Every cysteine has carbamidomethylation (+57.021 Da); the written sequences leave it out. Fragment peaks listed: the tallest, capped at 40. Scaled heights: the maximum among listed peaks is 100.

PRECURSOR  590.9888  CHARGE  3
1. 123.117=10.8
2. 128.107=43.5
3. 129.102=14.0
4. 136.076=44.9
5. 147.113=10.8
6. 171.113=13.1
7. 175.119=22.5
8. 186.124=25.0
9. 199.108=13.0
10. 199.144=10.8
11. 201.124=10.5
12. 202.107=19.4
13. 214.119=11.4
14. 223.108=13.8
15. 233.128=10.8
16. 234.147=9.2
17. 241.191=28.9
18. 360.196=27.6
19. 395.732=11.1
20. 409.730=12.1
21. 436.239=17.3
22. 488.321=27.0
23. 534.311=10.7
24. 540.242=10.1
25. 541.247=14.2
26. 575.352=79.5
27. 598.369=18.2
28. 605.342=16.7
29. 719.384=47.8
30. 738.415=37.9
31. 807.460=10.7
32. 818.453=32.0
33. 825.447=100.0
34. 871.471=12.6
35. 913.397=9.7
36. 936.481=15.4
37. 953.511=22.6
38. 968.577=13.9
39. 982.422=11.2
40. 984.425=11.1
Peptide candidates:
- [+42.0106]-LIQHANVQSYSSLIR, likely, 75%
Precursor neutral mass: 1769.945 Da
Assignments: 175.12 -> y1, 488.32 -> y4, 575.35 -> y5, 738.42 -> y6, 825.45 -> y7, 953.51 -> y8, 605.34 -> b5, 719.38 -> b6, 360.20 -> b6(2+), 818.45 -> b7, 409.73 -> b7(2+), 936.48 -> y8-NH3, 128.11 -> a1, 241.19 -> a2, 186.12 -> internal-NV-CO, 201.12 -> internal-SL, 214.12 -> internal-NV, 136.08 -> imm Y

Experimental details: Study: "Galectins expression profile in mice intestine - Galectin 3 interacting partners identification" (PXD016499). The sample originates from Mus musculus. Conditions of this sample: strain: C57BL/6; material: jejunum enterocytes. Proteolytic enzyme: trypsin. Fragmentation | HCD.